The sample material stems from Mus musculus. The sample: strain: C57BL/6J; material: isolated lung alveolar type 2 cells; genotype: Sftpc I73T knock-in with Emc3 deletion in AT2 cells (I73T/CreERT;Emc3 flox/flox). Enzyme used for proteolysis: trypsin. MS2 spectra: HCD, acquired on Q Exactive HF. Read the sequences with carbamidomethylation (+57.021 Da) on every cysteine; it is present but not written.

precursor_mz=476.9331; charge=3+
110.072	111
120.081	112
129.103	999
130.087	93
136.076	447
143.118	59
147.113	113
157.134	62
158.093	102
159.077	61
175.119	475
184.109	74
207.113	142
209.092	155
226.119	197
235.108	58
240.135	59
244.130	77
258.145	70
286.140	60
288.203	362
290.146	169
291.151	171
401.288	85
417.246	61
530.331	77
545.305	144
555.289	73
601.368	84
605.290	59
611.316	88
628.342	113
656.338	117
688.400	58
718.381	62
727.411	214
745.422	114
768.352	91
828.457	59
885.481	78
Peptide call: VAKEQQGSAELLR (prob. 99%)
Mods: none | Mass error: +3.0 ppm | Backbone bonds with an ion: 7 of 12 | From protein: MKIAA0225 protein (Nup205, Q6ZQG1)
Ions assigned:
mz,ion
143.118,a2
158.093,y1-NH3
175.119,y1
288.203,y2
401.288,y3
530.331,y4
601.368,y5
688.400,y6
727.411,y7-H2O
745.422,y7